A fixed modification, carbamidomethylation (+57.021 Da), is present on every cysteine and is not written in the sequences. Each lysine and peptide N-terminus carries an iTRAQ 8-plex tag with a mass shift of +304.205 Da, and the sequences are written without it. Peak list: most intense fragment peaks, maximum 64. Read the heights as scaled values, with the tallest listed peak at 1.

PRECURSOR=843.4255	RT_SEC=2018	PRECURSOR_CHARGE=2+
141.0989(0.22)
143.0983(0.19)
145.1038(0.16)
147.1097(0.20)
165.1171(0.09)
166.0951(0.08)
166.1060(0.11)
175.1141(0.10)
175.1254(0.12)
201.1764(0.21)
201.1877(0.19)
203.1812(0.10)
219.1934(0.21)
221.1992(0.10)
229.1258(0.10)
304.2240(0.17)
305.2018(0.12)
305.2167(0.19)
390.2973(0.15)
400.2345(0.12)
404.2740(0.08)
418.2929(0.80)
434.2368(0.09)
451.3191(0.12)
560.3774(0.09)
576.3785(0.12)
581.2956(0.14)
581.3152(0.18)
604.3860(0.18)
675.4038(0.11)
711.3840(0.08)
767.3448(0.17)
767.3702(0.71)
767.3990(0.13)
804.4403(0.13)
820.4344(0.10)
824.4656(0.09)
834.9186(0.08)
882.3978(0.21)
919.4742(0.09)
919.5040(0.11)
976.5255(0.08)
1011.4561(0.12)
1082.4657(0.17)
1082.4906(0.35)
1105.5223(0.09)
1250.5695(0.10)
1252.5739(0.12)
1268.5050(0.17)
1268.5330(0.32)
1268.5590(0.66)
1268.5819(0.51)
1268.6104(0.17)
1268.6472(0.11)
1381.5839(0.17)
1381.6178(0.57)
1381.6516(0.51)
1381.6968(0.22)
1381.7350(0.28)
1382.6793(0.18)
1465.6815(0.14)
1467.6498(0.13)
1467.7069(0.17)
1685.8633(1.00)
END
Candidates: {"LWAEDGEFTSAR": 0.99}
Modifications: only the fixed ones | Share of listed intensity explained: 29% | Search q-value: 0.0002 | Protein match: A-kinase anchor protein 2 C-terminal domain-containing protein (PALM2AKAP2, A0ABI7WIE6) | Protein positions: 889-900 | Protein's organism: Felis catus | Precursor neutral mass: 1684.836 Da | Residues the ladder does not order: G6-E7, T9-R12
Identified fragments: {"y2-NH3": 229.1258, "a1": 390.2973, "b1": 418.2929, "y4": 434.2368, "a2": 576.3785, "y5": 581.2956, "b2": 604.3860, "b3": 675.4038, "y7": 767.3702, "b4": 804.4403, "p-NH3++": 834.9186, "y8": 882.3978, "b5": 919.4742, "y9": 1011.4561, "y10": 1082.4657, "y11": 1268.5590}

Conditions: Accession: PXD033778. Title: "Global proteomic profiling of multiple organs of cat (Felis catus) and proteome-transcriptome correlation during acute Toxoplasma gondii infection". Organism(s): Felis catus. Conditions of this sample: time: 7 days post-infection. Protease used: trypsin. The mass spectrometer used for acquisition was TripleTOF 5600.